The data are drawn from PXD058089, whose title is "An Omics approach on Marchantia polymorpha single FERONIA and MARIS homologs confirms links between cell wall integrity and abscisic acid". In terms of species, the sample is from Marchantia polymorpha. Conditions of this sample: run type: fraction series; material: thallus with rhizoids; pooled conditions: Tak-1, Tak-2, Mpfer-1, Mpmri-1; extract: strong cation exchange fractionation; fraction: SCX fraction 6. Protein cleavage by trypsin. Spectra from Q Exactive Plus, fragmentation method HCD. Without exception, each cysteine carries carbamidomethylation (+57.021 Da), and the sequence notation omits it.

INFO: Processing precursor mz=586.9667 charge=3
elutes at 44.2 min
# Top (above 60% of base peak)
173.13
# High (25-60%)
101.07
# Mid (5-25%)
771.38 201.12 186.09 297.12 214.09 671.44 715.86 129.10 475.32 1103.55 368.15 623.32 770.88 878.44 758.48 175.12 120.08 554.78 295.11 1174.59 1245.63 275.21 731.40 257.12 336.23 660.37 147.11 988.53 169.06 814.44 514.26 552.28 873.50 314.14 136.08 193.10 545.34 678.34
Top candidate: SLQGQAADDDSPVSLKK (prob. 99%)
Modified residues: none | Molecular formula: C73H123N21O29 | Precursor error: -0.7 ppm | Intensity explained: 69% | Cleavages seen: 12 of 16 | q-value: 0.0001 | Observed mass: 1757.878 Da | Residues whose order the peaks leave open: S1-L2, G4-Q5, P12-V13, S14-L15
Labelled peaks: immonium Q = 101.07 | y1-H2O = 129.10 | y1 = 147.11 | a2 = 173.13 | internal-QG = 186.09 | b2 = 201.12 | internal-GQA = 257.12 | y2 = 275.21 | internal-QGQ = 314.14 | y6^2+ = 336.23 | y4 = 475.32 | b5 = 514.26 | y10^2+ = 552.28 | y12^2+ = 623.32 | y6 = 671.44 | y13-H2O^2+ = 678.34 | y14^2+ = 715.86 | y7 = 758.48 | y15-H2O^2+ = 770.88 | y8 = 873.50 | y9 = 988.53 | y10 = 1103.55 | y11 = 1174.59 | y12 = 1245.63